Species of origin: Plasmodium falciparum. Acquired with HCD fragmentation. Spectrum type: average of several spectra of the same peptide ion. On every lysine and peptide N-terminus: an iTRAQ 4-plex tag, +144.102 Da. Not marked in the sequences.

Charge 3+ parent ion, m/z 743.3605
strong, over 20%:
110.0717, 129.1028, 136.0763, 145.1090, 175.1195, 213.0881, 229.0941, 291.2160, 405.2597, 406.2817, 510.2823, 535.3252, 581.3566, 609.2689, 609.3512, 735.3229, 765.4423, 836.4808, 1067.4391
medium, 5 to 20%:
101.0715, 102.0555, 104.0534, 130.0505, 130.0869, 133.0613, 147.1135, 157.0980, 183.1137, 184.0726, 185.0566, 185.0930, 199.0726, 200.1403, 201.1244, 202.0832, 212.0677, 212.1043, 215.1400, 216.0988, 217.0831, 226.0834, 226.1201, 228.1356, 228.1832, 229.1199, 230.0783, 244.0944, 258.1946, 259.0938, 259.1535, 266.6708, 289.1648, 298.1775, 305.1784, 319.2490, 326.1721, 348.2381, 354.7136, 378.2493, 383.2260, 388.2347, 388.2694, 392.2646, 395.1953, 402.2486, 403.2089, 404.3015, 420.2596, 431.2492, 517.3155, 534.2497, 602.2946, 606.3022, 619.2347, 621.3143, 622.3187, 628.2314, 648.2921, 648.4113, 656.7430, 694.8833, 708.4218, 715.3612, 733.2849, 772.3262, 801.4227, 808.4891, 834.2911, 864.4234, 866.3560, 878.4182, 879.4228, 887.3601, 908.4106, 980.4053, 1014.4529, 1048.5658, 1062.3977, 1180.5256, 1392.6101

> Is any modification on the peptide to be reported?
No, there is none to report.

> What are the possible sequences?
1) GPPGGVVGAPDLSNMSNMNNR, firm, 99%

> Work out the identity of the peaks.
609.35: b6; 836.48: b9; 735.32: y6; 765.44: b8; 510.28: b5; 145.11: whole tag; 175.12: y1; 1067.44: y9; 581.36: a6; 228.14: internal VGA; 708.42: b7; 980.41: y8; 866.36: y7; 326.17: internal PDL; 1392.61: y12; 1180.53: y10; 212.10: internal PGG; 808.49: a9; 104.05: imm. M; 879.42: y17-18^2; 648.29: y5; 1048.57: b11; 403.21: y3; 289.16: y2; 908.41: y18-17^2; 226.12: internal GAP; 534.25: y4

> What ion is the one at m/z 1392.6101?
m/z 1392.6101, ion y12, the last 12 residues (PDLSNMSNMNNR), charge 1+.

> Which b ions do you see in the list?
b5, b6, b7, b8, b9 and b11.

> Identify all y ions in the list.
y1, y2, y3, y4, y5, y6, y7, y8, y9, y10 and y12.